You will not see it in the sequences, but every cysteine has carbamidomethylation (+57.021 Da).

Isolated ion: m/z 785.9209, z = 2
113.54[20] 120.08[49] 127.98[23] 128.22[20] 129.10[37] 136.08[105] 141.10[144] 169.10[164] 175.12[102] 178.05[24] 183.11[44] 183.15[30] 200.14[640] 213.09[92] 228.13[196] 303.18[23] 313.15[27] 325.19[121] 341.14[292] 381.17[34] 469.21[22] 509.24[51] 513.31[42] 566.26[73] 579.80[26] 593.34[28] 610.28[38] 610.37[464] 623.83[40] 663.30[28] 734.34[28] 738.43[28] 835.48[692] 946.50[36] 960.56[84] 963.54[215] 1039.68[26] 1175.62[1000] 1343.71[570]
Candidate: NLPAPDQPQPPLQR
Match confidence: 99%
Alternative assignments: none
Molecular formula: C69H111N21O21 | Theoretical neutral mass: 1569.8263 Da | Precursor error: +0.6 ppm | Intensity explained: 89% | Bond coverage: 10 of 13 | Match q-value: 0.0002 | Neutral mass: 1569.827 Da | Order not fixed by the main ion series: N1-L2, P5-D6, P11-L12
Matched peaks: int(PA-CO) at 141.10, int(PA) at 169.10, y1 at 175.12, a2 at 200.14, int(PD) at 213.09, b2 at 228.13, y2 at 303.18, b3 at 325.19, int(PDQ) at 341.14, int(PAPDQ) at 509.24, y4 at 513.31, int(PDQPQ) at 566.26, y10-NH3²⁺ at 579.80, y5-NH3 at 593.34, y5 at 610.37, y11²⁺ at 623.83, y6 at 738.43, y7 at 835.48, y8-NH3 at 946.50, y8 at 963.54, y10 at 1175.62, y12 at 1343.71

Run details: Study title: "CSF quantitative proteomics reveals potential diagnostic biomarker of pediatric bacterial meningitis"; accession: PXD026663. Sample origin: Homo sapiens. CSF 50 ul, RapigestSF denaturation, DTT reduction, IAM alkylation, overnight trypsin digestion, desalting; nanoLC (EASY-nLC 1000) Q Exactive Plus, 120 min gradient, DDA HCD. Recorded for this sample: material: cerebrospinal fluid. Proteolysis: trypsin. Peaks come from MaxQuant's processed lists, in which most multiply charged fragments are given as 1+.